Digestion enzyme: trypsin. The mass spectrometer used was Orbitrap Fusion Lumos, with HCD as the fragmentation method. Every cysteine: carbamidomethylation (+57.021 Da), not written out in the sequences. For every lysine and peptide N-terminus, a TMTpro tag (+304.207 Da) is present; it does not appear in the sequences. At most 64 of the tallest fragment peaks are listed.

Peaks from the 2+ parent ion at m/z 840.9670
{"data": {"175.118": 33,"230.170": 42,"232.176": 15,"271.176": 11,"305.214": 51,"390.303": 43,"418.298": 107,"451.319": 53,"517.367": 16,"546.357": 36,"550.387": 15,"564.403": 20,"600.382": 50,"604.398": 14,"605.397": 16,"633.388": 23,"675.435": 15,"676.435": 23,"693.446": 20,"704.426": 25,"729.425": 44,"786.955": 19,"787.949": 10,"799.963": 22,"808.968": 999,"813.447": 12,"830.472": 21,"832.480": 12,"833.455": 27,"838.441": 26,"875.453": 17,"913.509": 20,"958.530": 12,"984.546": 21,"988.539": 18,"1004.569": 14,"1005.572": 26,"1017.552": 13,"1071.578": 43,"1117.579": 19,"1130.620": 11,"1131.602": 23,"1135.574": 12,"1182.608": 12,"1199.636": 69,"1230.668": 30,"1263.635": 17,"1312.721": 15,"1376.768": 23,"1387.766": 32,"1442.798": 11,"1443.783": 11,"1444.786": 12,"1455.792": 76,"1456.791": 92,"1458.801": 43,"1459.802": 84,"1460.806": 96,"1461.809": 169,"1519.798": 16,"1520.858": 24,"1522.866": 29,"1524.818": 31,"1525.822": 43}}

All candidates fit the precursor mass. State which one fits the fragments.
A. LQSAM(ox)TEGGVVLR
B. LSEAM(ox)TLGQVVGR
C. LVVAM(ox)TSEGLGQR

Result: A, LQSAM(ox)TEGGVVLR. b and y ions matched in the spectrum: 10 for A, 3 for B and 4 for C.

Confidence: almost certain
Fragment ions: 175.118 -> y1+; 271.176 -> y2-NH3+; 305.214 -> cleaved tag; 390.303 -> a1+; 418.298 -> b1+; 546.357 -> b2+; 600.382 -> y6+; 605.397 -> a3+; 633.388 -> b3+; 676.435 -> a4+; 704.426 -> b4+; 729.425 -> y7+; 808.968 -> p-CH4SO++; 813.447 -> y8-NH3+; 830.472 -> y8+; 833.455 -> b5-H2O+; 913.509 -> y9-CH4SO+; 984.546 -> y10-CH4SO+; 1017.552 -> b7-CH4SO+; 1071.578 -> y11-CH4SO+; 1131.602 -> b9-CH4SO+; 1135.574 -> y11+; 1199.636 -> y12-CH4SO+; 1230.668 -> b10-CH4SO+; 1263.635 -> y12+